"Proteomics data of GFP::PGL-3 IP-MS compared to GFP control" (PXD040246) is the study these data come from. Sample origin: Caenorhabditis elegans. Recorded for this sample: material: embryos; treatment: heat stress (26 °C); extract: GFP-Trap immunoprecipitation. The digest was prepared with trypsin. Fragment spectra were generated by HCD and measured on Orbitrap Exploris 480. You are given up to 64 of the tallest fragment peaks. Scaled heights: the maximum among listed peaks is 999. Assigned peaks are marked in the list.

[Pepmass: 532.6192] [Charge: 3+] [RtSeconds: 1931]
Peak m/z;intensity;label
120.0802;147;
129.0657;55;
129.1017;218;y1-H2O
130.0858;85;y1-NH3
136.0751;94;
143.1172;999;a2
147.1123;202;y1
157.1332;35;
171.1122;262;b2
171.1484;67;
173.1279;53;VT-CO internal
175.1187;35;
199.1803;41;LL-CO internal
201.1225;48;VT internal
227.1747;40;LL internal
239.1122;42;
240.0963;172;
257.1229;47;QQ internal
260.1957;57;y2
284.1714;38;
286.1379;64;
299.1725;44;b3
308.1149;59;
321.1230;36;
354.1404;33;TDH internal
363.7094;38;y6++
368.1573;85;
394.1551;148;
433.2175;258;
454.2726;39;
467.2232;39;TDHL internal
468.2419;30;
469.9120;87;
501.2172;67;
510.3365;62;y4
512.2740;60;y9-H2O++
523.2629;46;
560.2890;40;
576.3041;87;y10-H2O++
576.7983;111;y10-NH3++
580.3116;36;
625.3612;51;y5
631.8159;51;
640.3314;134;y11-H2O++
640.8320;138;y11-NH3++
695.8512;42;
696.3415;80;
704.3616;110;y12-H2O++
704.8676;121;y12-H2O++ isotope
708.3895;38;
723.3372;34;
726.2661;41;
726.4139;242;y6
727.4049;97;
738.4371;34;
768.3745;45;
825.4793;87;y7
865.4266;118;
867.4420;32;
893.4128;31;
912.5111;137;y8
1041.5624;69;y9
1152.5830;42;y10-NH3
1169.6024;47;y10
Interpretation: GLQQQESVTDHLLK (0.99)
Mods: none
Chemical formula: C68H114N20O24
Calculated monoisotopic mass: 1594.8315 Da
Intensity explained: 61%
Bond coverage: 11 of 13
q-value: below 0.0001
Source protein: PolyA-specific ribonuclease subunit panl-2 (panl-2, P53015)
Taxon: Caenorhabditis elegans